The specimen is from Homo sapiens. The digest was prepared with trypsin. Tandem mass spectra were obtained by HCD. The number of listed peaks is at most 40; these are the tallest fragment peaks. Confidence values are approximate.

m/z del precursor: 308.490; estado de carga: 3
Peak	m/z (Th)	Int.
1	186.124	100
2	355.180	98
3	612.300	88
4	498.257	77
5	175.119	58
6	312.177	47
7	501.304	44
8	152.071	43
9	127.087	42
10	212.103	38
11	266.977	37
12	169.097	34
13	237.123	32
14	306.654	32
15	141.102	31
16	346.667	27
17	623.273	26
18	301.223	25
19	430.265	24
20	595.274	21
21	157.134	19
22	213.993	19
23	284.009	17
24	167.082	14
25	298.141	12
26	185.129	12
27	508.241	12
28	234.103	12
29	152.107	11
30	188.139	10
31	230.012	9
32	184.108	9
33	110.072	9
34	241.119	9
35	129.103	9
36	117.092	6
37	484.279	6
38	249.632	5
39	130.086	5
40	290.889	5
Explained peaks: 110.07 = immonium H, 175.12 = y1, 184.11 = int PN-CO, 212.10 = int PN, 237.12 = y5^3, 241.12 = y3-NH3^2, 249.63 = y3^2, 298.14 = y4-NH3^2, 306.65 = y4^2, 312.18 = y2, 346.67 = y5-NH3^2, 355.18 = y5^2, 498.26 = y3, 595.27 = y4-NH3, 612.30 = y4
Peptide: N(+0.98)VPNWHR 0.80; or NVPNWHR selected as M+1 0.10
Protein match: GTP-binding nuclear protein Ran (RAN, P62826)
Location: 100-106
Organism: Homo sapiens
Neutral mass: 922.448 Da